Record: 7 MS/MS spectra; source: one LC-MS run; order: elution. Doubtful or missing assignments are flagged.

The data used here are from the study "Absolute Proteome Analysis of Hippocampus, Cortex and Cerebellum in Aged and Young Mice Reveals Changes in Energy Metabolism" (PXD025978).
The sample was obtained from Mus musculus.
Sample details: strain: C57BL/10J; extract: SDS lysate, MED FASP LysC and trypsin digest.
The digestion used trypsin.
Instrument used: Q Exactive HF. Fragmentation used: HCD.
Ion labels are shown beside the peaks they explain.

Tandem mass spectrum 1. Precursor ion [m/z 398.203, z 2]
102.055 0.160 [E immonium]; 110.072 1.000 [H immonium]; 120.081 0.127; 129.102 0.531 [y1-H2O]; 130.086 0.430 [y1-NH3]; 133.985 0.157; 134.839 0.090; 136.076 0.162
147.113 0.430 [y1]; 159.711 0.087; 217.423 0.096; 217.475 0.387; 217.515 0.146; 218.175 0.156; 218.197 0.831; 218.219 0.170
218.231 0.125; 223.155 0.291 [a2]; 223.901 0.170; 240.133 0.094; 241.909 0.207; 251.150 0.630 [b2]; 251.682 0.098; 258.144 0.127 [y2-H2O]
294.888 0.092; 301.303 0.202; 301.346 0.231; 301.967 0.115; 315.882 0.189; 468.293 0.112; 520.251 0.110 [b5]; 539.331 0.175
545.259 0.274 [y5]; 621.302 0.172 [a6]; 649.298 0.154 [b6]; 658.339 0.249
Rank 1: IHPDGEK [30%]
Neutral mass: 794.391 Da

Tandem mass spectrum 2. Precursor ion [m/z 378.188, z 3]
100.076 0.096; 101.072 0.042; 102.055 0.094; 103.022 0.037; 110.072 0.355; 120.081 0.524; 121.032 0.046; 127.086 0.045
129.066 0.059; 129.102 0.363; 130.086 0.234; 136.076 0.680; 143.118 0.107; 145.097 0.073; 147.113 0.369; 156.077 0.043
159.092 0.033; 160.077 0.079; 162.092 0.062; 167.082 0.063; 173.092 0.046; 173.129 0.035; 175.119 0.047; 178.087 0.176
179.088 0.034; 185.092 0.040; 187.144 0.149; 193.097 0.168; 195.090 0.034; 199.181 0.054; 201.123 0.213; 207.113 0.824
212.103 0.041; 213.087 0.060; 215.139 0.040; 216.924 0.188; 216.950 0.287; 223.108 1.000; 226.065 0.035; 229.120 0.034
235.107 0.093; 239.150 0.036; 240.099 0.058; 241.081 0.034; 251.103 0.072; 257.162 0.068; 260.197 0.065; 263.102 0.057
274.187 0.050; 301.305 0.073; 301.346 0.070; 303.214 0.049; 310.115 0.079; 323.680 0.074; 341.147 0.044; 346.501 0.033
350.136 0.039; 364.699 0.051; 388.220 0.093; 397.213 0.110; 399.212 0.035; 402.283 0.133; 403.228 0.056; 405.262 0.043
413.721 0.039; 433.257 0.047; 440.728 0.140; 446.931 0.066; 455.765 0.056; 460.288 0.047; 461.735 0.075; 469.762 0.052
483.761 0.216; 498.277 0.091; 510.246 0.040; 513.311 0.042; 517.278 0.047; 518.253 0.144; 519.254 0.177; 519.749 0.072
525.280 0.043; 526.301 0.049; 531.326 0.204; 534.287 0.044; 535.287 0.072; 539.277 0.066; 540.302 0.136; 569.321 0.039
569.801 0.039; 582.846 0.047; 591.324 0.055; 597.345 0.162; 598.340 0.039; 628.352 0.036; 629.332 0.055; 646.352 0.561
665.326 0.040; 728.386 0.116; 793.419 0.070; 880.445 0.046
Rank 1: no confident match
Neutral mass: 1131.542 Da

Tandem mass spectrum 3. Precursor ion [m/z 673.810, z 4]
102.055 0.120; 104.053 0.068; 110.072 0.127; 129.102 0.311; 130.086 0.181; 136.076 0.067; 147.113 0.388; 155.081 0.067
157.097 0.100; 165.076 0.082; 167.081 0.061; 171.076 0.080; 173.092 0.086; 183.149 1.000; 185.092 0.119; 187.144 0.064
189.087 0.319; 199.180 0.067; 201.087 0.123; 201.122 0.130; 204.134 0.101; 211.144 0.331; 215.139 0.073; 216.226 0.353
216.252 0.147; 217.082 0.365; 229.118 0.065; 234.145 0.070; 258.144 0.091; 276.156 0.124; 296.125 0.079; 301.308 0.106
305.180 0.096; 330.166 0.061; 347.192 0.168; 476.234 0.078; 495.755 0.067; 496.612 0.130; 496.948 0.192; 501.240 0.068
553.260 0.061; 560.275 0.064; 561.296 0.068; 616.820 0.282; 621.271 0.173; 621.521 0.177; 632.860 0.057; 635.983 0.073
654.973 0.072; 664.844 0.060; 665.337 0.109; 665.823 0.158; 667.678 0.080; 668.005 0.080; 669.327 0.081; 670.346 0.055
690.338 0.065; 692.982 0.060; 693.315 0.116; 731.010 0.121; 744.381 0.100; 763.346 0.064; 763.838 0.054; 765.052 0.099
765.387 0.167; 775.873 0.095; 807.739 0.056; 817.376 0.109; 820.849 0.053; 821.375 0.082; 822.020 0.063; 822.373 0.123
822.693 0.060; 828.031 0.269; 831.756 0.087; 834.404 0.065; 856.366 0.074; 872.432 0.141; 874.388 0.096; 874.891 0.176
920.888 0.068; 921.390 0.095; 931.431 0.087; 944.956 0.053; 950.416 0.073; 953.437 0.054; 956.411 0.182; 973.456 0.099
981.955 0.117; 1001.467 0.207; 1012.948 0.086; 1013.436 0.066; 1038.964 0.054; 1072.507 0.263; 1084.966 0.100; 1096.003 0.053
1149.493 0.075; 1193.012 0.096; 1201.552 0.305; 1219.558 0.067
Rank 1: no reliable match
Neutral mass: 2691.211 Da

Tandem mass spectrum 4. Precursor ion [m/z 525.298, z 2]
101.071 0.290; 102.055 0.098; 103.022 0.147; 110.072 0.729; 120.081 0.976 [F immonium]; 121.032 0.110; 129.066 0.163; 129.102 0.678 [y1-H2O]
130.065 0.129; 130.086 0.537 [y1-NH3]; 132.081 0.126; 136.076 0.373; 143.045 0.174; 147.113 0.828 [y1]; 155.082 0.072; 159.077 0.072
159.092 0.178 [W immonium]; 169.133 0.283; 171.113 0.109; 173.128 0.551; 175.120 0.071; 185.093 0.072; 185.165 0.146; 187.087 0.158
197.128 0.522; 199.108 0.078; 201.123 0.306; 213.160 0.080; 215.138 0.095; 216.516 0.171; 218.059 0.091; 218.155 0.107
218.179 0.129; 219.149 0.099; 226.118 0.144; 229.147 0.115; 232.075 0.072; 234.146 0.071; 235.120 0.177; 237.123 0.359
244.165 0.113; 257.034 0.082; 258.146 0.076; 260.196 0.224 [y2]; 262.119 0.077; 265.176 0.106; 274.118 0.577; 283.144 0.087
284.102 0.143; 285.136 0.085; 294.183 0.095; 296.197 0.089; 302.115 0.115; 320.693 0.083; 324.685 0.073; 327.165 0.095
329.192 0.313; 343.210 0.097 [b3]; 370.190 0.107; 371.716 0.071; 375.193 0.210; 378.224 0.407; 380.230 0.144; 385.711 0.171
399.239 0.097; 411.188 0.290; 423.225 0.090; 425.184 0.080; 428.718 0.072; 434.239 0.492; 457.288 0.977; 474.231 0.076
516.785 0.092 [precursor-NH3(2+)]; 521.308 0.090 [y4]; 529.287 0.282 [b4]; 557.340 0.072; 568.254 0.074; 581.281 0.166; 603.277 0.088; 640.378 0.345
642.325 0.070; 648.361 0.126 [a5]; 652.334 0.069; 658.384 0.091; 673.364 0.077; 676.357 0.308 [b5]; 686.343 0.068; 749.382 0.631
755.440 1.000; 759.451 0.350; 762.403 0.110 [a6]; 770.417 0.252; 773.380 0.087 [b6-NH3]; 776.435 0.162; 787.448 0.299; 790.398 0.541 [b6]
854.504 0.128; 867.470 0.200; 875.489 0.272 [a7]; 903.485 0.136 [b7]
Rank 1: RSVWFNLK [60%]
Neutral mass: 1048.581 Da

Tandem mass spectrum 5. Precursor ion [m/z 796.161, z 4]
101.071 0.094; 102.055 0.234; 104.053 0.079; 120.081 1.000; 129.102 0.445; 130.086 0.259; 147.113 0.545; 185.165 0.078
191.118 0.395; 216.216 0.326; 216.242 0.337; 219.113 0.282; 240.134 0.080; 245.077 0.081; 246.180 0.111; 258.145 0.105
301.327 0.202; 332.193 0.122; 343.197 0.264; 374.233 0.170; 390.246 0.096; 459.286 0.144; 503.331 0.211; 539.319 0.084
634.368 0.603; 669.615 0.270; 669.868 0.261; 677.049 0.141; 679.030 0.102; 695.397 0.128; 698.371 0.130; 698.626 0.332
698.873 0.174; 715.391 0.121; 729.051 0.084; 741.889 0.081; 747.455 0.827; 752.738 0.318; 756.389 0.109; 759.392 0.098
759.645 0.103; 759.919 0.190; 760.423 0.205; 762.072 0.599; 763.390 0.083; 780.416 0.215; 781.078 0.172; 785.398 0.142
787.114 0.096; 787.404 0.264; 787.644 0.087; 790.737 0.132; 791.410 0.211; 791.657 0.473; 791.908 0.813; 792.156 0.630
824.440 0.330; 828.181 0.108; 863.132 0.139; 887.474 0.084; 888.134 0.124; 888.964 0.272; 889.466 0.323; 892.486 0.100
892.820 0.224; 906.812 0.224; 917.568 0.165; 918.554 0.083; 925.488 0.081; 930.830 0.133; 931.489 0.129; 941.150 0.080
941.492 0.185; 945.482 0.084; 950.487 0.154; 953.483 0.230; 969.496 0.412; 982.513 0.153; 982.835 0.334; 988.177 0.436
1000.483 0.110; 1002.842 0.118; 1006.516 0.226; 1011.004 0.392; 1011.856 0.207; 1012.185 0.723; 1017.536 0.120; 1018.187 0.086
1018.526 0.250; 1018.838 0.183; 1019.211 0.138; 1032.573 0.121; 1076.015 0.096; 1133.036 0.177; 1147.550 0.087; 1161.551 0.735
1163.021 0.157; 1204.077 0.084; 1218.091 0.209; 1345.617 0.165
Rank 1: no reliable match
Neutral mass: 3180.615 Da

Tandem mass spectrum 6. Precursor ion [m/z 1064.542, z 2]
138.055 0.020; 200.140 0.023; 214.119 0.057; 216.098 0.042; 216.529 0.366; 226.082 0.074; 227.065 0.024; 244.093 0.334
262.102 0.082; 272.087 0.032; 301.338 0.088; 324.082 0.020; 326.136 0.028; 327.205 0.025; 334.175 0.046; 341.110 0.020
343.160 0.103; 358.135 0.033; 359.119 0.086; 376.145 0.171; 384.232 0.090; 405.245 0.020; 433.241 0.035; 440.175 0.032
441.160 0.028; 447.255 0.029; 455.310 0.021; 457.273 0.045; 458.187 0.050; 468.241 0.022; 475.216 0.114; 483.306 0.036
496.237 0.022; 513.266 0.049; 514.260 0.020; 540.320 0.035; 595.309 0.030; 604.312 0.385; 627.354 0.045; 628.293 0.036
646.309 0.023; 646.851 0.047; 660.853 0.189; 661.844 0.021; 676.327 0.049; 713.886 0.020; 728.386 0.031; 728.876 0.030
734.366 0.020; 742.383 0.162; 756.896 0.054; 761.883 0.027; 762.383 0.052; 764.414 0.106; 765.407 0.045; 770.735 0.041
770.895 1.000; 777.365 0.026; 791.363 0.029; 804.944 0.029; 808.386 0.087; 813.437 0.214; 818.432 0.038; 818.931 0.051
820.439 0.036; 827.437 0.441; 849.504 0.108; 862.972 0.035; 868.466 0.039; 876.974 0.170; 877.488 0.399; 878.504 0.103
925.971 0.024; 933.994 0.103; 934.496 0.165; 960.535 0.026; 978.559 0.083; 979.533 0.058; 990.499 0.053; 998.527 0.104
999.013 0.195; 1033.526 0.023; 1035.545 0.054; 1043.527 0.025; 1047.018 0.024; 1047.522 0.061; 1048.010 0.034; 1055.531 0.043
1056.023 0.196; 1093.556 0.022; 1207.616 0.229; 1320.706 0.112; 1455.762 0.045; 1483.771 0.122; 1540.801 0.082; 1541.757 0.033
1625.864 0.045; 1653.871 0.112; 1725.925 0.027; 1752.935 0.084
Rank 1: unknown
Neutral mass: 2127.069 Da

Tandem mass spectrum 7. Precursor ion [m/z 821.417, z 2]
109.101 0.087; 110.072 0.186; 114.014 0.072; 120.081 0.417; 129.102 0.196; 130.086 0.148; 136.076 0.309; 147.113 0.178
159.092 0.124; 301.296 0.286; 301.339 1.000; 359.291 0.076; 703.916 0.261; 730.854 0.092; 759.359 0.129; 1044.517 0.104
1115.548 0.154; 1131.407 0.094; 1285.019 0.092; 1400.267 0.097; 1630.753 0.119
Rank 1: no reliable match
Neutral mass: 1640.819 Da